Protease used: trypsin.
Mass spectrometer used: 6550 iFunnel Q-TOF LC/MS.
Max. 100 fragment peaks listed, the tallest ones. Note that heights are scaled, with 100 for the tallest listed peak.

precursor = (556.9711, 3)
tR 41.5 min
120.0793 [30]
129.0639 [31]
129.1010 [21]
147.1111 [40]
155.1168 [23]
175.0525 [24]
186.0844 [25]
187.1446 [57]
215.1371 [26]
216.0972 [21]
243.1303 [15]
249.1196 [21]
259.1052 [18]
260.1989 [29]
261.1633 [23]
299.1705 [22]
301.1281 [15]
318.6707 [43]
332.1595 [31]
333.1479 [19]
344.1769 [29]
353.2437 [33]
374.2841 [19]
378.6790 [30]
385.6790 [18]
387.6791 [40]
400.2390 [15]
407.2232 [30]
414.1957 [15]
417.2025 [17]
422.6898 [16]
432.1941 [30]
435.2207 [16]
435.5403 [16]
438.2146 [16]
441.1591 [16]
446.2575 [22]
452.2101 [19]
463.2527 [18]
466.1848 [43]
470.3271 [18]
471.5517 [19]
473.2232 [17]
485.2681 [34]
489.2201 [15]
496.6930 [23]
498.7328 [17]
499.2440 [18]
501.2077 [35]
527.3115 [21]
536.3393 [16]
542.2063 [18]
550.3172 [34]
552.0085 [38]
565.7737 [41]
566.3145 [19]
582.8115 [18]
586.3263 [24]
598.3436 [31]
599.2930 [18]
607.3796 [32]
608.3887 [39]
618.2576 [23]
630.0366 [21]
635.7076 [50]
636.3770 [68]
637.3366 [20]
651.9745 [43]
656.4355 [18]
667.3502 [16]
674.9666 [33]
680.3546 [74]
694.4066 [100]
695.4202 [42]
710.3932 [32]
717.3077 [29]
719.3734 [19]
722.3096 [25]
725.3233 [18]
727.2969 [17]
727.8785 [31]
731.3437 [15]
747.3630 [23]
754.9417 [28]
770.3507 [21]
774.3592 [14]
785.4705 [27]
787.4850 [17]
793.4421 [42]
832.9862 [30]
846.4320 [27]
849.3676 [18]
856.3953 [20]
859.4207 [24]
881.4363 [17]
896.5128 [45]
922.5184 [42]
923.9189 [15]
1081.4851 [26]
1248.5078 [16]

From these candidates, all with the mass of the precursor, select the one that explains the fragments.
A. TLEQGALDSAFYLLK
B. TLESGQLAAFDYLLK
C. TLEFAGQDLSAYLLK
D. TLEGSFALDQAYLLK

Answer: C (TLEFAGQDLSAYLLK). Match counts for b and y ions: 7 for A, 8 for B, 11 for C and 8 for D.

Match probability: 90%
Peak annotations: 120.08 (F immonium) | 129.10 (y1-H2O+) | 147.11 (y1+) | 187.14 (y3++) | 215.14 (b2+) | 260.20 (y2+) | 344.18 (b3+) | 536.34 (y4+) | 607.38 (y5+) | 694.41 (y6+) | 719.37 (y13-NH3++) | 727.88 (y13++) | 747.36 (b7+) | 922.52 (y8+)